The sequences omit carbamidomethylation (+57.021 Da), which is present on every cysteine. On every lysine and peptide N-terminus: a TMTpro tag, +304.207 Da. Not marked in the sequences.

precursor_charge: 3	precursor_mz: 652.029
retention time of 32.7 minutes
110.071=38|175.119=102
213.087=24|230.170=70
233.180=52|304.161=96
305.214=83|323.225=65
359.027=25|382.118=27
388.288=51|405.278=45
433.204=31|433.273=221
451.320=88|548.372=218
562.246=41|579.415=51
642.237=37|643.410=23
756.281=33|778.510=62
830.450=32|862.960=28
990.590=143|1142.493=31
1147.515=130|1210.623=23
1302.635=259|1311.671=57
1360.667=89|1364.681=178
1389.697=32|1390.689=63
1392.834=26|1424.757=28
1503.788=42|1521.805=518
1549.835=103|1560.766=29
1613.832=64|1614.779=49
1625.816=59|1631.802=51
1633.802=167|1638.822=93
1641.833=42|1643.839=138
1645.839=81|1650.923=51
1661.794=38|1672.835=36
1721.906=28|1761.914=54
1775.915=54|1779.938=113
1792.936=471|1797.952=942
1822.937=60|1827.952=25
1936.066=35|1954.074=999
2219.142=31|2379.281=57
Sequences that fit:
- QPLTSKEEEER [99%]
PTMs: only the fixed ones
Chemical formula: C71[13C]14H142N18[15N]4O29
Calculated mass: 1953.0664 Da
Cleavages seen: 8 of 10
Residues the ladder does not order: S5-E7
Annotation:
parent	1954.074
y10	1521.805
b1	433.273
y1	175.119
y2	304.161
intact tag	305.214
y8	1311.671
b9	1650.923
a1	405.278
y10-H2O	1503.788
y4	562.246
y3	433.204
y9	1424.757
b7	1392.834
b3	643.410
y7	1210.623

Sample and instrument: Organism(s): Rattus norvegicus. Conditions of this sample: material: hippocampus; time: young adult (8 weeks old at start); tmt mix: ethanol gavage and water gavage rats; fraction: 21. For digestion, trypsin was used. Recorded on Q Exactive HF.